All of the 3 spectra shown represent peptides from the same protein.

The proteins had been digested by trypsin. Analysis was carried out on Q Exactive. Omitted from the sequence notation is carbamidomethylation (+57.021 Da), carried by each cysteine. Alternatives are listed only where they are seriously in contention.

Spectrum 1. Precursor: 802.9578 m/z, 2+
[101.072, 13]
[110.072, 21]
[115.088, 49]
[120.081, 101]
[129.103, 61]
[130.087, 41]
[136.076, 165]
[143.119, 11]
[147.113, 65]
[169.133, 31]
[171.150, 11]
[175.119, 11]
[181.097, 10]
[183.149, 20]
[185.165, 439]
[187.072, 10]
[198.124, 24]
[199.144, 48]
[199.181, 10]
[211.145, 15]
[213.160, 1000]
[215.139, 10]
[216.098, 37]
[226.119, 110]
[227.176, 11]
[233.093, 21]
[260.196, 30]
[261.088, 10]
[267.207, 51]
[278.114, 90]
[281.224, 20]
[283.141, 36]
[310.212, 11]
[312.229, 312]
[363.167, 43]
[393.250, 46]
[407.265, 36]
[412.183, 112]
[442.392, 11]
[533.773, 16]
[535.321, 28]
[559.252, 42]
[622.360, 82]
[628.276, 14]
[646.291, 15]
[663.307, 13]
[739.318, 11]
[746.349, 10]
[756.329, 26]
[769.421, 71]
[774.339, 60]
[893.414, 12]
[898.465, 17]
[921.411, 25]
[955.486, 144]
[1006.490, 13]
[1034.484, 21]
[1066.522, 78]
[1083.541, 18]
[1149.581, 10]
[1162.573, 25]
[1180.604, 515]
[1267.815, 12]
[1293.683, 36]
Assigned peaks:
y1 +K 147.11
y2 +L 260.20
y3 +F 407.27
y4 +Q 535.32
y5 +S 622.36
y6 +F 769.42
y7 +E 898.47
y8 +G 955.49
y9 +Q 1083.54
y10 +P 1180.60
y11 +L 1293.68
b2 +IV 213.16
b3 +V 312.23
y1-H2O 129.10
y1-NH3 130.09
y9-NH3 1066.52
y9-NH3^2+ 533.77
y10-H2O 1162.57
a2 185.17
internal-VV-CO 171.15
internal-LP-CO 183.15
internal-GE 187.07
internal-PQ-CO 198.12
internal-VV 199.14
internal-LP 211.15
internal-SQ 216.10
internal-PQ 226.12
internal-PQG 283.14
internal-VLP 310.21
internal-FSQ 363.17
internal-PQGE 412.18
internal-PQGEF 559.25
imm. Q 101.07
imm. F 120.08
Rank 1: IVVLPQGEFSQFLK - 99%

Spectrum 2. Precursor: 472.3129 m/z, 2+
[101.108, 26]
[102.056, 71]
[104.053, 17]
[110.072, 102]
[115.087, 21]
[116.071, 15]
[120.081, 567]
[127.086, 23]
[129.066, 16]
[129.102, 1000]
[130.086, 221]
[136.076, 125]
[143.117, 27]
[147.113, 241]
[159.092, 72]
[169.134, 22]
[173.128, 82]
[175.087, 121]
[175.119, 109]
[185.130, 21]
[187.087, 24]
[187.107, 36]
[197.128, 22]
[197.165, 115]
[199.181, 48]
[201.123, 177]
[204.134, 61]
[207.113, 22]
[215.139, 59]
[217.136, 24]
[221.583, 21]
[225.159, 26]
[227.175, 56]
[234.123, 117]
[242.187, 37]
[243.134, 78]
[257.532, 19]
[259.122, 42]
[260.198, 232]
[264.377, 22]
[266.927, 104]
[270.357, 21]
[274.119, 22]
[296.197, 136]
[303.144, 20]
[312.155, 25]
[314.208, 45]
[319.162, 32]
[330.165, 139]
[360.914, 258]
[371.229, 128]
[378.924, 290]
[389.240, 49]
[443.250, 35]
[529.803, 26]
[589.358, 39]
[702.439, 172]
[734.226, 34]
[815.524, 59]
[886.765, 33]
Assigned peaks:
y1 +K 147.11
y2 +L 260.20
y3 +E 389.24
y5 +SI 589.36
y6 +L 702.44
y7 +L 815.52
b2 +KL 242.19
y1-H2O 129.10
y1-NH3 130.09
y3-H2O 371.23
b2-NH3 225.16
a1 101.11
internal-LLS-H2O 296.20
internal-SIE-H2O 312.16
internal-LLS 314.21
internal-SIE 330.17
internal-LSIE 443.25
imm. E 102.06
Rank 1: KLLSIELK - 99%

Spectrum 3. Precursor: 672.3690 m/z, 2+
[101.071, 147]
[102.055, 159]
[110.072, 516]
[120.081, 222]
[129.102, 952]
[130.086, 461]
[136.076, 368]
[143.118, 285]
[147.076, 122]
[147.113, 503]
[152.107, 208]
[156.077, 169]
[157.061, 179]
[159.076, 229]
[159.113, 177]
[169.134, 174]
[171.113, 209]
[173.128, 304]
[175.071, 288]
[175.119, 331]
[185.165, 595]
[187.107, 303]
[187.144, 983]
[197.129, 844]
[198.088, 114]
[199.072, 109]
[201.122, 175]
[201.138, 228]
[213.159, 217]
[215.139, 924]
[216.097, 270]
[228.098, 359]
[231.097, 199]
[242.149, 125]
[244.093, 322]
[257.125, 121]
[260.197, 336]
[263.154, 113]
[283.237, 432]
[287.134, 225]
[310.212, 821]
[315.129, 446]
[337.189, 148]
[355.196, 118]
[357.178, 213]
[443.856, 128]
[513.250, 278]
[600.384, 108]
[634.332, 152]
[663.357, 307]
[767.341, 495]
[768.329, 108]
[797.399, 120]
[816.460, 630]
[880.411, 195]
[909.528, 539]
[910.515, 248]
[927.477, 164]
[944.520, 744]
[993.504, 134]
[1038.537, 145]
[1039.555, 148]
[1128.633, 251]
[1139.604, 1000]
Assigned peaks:
y1 +R 175.12
y5 600.38
y7 +SE 816.46
y8 +Q 944.52
y10 +AI 1128.63
b2 +QS 216.10
b3 +A 287.13
y8-NH3 927.48
b2-H2O 198.09
b2-NH3 199.07
b10-H2O 1038.54
a1 101.07
precursor-H2O^2+ 663.36
imm. E 102.06
Rank 1: QSAIQSELQALR - 99%

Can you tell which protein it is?
Nuclease SbcCD subunit C (sbcC, A0AAE6M7S3, Treponema phagedenis).

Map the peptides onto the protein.
IVVLPQGEFSQFLK (149-162), KLLSIELK (345-352), QSAIQSELQALR (711-722).

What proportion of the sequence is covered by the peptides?
That is 34 of 1029 residues, so 3%.